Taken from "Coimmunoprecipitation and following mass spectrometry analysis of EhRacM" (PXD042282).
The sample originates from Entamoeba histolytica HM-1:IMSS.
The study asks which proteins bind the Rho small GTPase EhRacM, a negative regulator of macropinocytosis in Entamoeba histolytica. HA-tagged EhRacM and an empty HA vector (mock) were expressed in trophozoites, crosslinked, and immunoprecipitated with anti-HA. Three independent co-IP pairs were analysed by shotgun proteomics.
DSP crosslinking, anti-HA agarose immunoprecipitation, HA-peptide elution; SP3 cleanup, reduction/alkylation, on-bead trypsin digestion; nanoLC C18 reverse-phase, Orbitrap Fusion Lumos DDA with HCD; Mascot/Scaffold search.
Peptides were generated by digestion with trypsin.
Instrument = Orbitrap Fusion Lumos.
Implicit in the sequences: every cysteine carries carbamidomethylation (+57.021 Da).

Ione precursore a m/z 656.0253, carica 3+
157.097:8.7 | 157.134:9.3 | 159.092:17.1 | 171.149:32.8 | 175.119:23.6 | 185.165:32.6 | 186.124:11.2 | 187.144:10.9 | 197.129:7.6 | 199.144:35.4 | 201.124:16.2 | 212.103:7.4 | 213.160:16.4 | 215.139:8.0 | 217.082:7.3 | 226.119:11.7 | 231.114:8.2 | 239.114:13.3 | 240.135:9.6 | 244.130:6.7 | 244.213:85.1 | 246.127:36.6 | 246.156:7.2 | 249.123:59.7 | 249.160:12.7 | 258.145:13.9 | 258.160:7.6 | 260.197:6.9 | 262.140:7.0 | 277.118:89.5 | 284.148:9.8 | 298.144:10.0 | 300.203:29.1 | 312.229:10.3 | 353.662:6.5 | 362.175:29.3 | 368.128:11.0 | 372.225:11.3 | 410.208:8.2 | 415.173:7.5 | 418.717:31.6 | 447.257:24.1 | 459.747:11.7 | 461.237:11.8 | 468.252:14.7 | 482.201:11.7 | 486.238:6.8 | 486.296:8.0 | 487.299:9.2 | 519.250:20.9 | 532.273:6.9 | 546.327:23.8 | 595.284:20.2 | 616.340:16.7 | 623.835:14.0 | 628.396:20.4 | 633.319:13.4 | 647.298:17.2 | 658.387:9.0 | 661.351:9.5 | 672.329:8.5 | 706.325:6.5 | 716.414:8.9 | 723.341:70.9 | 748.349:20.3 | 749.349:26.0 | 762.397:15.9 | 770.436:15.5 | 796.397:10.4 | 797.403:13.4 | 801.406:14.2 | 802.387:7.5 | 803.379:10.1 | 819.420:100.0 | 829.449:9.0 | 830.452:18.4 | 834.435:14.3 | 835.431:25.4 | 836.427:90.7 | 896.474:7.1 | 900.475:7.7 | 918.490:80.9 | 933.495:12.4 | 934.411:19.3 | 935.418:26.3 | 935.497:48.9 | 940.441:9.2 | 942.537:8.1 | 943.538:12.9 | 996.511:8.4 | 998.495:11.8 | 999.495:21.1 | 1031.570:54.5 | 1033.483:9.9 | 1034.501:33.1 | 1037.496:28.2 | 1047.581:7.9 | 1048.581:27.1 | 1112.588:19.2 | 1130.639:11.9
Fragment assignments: 262.140 [y2]; 447.257 [y4]; 546.327 [y5]; 661.351 [y6]; 762.397 [y7]; 819.420 [y8]; 918.490 [y9]; 459.747 [y9^2]; 1031.570 [y10]; 1130.639 [y11]; 239.114 [b2]; 482.201 [b4]; 595.284 [b5]; 298.144 [b5^2]; 723.341 [b6]; 362.175 [b6^2]; 836.427 [b7]; 418.717 [b7^2]; 935.497 [b8]; 468.252 [b8^2]; 1048.581 [b9]; 244.130 [y2-18]; 372.225 [y3-18]; 801.406 [y8-18]; 802.387 [y8-17]; 900.475 [y9-18]; 353.662 [b6-17^2]; 240.135 [int. VGT-18]; 258.145 [int. VGT]; 312.229 [int. VIV]
Candidate peptides: {"THENLQLVIVGTDVGKDK": 0.99}
Mods: none | Formula: C85H144N24O29 | Monoisotopic mass: 1965.0531 Da | Mass error: +0.5 ppm | Explained intensity: 40% | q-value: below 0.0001 | Protein: Long-chain-fatty-acid--CoA ligase, putative (EHI_185240, C4M3Z2) | Protein's organism: Entamoeba histolytica
Likely interfering peptide: FEVWDTAGQEK (2+), giving 277.118 [b2]; 461.237 [y4]; 532.273 [y5]; 633.319 [y6]; 748.349 [y7]